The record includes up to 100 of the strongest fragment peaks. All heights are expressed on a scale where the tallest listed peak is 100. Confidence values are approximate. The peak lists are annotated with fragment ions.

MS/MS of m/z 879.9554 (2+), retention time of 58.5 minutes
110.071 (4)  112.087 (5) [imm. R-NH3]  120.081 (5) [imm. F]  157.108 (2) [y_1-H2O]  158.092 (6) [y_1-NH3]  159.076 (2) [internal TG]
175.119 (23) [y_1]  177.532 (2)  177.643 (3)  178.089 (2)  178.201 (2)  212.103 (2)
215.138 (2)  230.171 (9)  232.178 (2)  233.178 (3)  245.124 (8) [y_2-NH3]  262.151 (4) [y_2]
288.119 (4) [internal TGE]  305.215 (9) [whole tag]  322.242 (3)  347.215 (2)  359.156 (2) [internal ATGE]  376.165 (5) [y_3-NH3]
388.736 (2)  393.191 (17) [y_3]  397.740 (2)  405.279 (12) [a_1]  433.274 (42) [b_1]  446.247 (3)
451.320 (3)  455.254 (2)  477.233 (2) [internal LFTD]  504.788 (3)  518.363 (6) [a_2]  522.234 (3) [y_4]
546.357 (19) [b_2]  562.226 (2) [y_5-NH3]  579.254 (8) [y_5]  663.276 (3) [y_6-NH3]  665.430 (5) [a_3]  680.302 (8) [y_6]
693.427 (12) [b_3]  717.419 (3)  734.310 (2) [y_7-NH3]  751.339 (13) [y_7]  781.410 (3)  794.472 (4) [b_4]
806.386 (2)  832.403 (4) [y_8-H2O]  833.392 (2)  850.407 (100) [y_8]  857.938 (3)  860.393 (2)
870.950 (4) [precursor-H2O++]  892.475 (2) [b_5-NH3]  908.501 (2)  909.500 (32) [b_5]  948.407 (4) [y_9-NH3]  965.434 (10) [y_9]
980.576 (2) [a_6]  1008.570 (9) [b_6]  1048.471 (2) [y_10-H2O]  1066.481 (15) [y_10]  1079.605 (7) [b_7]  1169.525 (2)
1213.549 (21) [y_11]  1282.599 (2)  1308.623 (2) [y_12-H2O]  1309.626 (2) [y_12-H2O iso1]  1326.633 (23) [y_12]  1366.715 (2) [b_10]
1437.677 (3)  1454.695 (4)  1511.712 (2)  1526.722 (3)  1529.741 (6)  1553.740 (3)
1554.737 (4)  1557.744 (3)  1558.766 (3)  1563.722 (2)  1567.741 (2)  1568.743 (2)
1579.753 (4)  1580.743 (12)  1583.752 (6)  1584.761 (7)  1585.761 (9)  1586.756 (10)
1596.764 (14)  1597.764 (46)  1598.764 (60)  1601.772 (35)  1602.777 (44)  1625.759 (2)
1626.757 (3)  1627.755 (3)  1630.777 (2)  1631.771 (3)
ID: [+304.2071]-QLFTDVATGEMSR
ID confidence: high
Modified residues: a TMTpro tag on the N-terminus | Formula: C69[13C]7H124N18[15N]2O25S | Monoisotopic mass: 1757.8943 Da | Matched intensity: 56% | Bonds covered: 12 of 12 | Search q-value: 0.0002 | Protein: Tetratricopeptide repeat protein 27 (TTC27, Q6P3X3) | Protein positions: 804-816 | Organism: Homo sapiens | Precursor neutral mass: 1757.896 Da | Order not shown by the fragments: none

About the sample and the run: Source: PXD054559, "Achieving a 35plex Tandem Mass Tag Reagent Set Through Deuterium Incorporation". organism=Homo sapiens. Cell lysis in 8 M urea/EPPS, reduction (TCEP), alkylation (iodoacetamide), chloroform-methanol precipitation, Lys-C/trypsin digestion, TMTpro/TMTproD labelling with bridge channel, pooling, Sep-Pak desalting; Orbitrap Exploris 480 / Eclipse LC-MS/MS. Conditions of this sample: material: cells. Proteolysis: trypsin. Fragmentation type: HCD.